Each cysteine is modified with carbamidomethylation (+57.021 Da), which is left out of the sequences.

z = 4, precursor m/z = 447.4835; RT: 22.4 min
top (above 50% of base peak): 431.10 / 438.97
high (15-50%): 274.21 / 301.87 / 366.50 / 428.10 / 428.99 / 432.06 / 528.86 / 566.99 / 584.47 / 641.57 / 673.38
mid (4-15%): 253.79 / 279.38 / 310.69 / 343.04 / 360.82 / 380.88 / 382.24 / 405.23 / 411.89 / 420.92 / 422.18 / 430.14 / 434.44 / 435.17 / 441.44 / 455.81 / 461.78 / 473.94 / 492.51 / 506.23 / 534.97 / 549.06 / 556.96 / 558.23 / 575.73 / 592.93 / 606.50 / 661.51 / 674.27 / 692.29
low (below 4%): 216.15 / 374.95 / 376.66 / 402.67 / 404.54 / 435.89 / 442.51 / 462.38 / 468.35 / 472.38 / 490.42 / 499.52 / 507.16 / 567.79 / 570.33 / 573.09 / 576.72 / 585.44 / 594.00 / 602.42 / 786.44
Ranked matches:
1. ANKDEDLKPGVNTMVR, confident
Precursor mass error: +0.3 ppm
Backbone bonds with an ion: 7 of 15
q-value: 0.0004
Species: Eubacterium limosum
Order not fixed by the main ion series: A1-E5, K8-V11, V15-R16
Labelled peaks:
y2	274.21
y3	405.23
b12^3+	428.10
b5	558.23
b11^2+	584.47
b12^2+	641.57
b6	673.38
b6 isotope	674.27
b7	786.44

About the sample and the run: The sample material stems from Eubacterium limosum. Proteome of Eubacterium limosum grown on gamma-butyrobetaine to identify enzymes for its demethylation. Four biological replicate cultures were analyzed; comparison to lactate-grown cells comes from earlier datasets. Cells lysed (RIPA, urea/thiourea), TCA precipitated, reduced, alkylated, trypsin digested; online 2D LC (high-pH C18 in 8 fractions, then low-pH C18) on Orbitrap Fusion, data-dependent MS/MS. The peptides come from proteins digested with trypsin. The measurements were made on Orbitrap Fusion. Fragment masses are of low resolution, good to about 0.5 m/z.